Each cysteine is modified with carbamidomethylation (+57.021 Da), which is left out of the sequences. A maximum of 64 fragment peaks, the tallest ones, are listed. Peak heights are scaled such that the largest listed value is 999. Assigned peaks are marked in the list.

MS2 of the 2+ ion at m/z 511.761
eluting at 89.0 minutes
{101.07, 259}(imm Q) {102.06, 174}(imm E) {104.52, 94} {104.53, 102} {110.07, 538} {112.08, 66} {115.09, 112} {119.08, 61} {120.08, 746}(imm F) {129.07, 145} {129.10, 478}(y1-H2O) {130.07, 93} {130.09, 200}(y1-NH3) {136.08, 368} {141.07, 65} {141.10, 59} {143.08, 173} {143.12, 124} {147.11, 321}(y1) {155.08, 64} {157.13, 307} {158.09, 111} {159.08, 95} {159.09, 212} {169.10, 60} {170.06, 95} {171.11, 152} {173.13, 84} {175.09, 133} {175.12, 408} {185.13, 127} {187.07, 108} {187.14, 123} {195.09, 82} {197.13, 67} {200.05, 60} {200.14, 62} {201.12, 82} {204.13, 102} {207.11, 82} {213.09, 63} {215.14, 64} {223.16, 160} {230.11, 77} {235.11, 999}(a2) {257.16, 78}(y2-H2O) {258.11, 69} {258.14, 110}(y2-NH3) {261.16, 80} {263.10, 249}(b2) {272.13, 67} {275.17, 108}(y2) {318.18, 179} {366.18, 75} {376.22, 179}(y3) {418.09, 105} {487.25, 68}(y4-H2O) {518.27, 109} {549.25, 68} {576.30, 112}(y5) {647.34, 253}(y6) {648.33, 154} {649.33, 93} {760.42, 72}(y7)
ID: DFIAAETQK (confident, 99%)
Modifications: none
Share of listed intensity explained: 42%
Bond coverage: 6 of 8
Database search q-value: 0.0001
Protein: Tripartite tricarboxylate transporter family receptor (L490_4630, A0ABR4RJV5)
Position in protein: 318-326
Species: Bordetella bronchiseptica
Observed mass: 1021.507 Da

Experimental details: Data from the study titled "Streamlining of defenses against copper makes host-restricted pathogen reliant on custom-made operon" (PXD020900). Organism(s): Bordetella bronchiseptica. Experimental condition: material: cells; medium: Stainer-Scholte medium. Proteolytic enzyme: trypsin. MS/MS acquired on Q Exactive.